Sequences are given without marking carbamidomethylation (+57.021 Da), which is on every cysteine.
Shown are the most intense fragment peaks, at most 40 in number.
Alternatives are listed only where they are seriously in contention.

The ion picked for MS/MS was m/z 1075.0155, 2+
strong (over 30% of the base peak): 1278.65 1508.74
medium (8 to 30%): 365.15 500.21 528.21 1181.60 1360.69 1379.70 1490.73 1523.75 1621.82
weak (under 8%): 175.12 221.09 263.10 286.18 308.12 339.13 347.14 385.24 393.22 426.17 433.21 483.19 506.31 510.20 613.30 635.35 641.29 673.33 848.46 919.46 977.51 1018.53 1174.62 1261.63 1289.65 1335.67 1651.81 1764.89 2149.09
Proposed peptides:
#1 SGYGYIETPGFENVELFAR, confident, 99%
Formula: C99H141N23O31
Calculated monoisotopic mass: 2148.0164 Da
Explained intensity: 77%
Source protein: Histidine--tRNA ligase (hisS, A0ABY3ZAT1)
Position in protein: 35-53
Species: Streptomyces rimosus
Peak annotations:
mz,ion
175.12,y1
393.22,y3
506.31,y4
635.35,y5
848.46,y7
977.51,y8
1181.60,y10
1278.65,y11
1379.70,y12
1508.74,y13
1621.82,y14
308.12,b3
365.15,b4
528.21,b5
641.29,b6
1261.63,y11-NH3
1490.73,y13-H2O
347.14,b4-H2O
510.20,b5-H2O
500.21,a5
613.30,a6
221.09,int(GY)

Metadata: Sample organism: Streptomyces rimosus subsp. rimosus. Sample details: material: cells. enzyme=trypsin. MS instrument: Q Exactive HF. Fragments with a clear isotope pattern were recalculated as singly charged ions.